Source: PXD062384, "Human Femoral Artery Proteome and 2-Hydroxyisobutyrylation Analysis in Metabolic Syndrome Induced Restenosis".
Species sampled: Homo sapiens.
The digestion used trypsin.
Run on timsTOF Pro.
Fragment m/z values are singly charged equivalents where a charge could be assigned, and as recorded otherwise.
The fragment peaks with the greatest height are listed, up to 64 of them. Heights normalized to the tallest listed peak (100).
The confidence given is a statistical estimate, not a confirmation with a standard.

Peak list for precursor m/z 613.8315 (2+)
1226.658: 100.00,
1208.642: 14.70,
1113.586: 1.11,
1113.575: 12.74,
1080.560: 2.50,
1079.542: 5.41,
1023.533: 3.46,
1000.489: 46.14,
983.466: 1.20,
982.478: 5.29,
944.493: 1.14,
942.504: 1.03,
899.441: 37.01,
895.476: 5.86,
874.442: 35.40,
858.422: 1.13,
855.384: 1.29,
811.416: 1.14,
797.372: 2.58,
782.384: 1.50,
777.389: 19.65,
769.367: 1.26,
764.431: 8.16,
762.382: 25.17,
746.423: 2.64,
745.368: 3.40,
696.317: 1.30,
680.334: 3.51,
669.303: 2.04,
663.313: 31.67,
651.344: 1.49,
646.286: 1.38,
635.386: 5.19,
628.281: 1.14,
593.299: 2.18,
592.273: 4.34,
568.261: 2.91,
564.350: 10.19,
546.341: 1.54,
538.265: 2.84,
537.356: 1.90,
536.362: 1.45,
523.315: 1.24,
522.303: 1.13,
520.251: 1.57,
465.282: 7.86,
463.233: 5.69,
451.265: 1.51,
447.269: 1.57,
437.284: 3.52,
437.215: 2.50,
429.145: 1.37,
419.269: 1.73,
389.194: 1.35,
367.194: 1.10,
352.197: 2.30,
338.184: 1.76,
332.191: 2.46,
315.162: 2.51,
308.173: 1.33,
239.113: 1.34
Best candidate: ILTHVAEMQGK
Estimated confidence: 99%
Modifications: none | Molecular formula: C53H91N15O16S | Error: -0.4 ppm | Share of listed intensity explained: 72% | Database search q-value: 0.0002 | From protein: SUN domain-containing protein 2 (SUN2, Q9UH99) | Residues whose order the peaks leave open: none
Peak labels:
| m/z | ion |
|---|---|
| 1226.66 | prec+ |
| 1000.49 | y9+ |
| 899.44 | y8+ |
| 663.31 | y6+ |
| 762.38 | y7+ |
| 1113.58 | y10+ |
| 564.35 | b5+ |
| 764.43 | b7+ |
| 465.28 | b4+ |
| 895.48 | b8+ |
| 463.23 | y4+ |
| 982.48 | y9-H2O+ |
| 635.39 | b6+ |
| 592.27 | y5+ |
| 1023.53 | b9+ |
| 746.42 | b7-H2O+ |
| 1080.56 | b10+ |
| 437.22 | internal HVAE |
| 332.19 | y3+ |
| 352.20 | internal LTH |
| 338.18 | internal THV |
| 447.27 | b4-H2O+ |
| 546.34 | b5-H2O+ |
| 451.27 | internal LTHV |
| 646.29 | y6-NH3+ |
| 239.11 | internal TH |
| 308.17 | internal HVA |
| 983.47 | y9-NH3+ |